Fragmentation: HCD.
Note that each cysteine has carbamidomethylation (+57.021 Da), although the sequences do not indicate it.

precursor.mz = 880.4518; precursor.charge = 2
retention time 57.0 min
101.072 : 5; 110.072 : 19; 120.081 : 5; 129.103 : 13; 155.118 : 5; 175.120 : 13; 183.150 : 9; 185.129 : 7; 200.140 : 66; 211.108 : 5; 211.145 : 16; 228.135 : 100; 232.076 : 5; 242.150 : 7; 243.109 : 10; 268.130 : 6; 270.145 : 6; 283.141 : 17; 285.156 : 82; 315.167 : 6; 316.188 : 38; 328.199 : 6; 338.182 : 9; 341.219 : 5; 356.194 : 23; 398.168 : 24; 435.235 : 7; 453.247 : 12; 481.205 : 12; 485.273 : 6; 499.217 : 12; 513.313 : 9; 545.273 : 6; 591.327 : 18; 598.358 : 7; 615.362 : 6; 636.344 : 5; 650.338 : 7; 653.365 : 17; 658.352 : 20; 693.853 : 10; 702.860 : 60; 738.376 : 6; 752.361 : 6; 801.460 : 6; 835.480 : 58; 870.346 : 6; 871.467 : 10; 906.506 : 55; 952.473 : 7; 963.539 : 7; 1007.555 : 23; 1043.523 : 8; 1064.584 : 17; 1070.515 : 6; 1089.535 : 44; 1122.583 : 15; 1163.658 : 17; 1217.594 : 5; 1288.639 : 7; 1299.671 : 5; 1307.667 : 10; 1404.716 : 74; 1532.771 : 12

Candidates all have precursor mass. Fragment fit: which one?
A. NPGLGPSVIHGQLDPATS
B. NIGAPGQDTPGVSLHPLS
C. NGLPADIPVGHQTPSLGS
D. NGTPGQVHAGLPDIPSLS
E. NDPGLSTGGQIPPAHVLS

Answer: B

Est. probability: 99%
Peak labels: {"immonium Q": 101.072, "immonium H": 110.072, "internal PL-CO": 183.150, "a2": 200.140, "b2-NH3": 211.108, "internal PL": 211.145, "b2": 228.135, "internal IGA": 242.150, "b3-NH3": 268.130, "internal PGQ": 283.141, "b3": 285.156, "y3": 316.188, "a4": 328.199, "b4-H2O": 338.182, "b4": 356.194, "internal PGQD": 398.168, "b5-H2O": 435.235, "b5": 453.247, "internal PGQDT": 499.217, "internal PGVSLH": 591.327, "y6": 653.365, "y14-H2O++": 693.853, "y14++": 702.860, "y15++": 738.376, "y9": 906.506, "y10": 1007.555, "b12-H2O": 1089.535, "y11": 1122.583, "b14": 1307.667, "y14": 1404.716, "y16": 1532.771}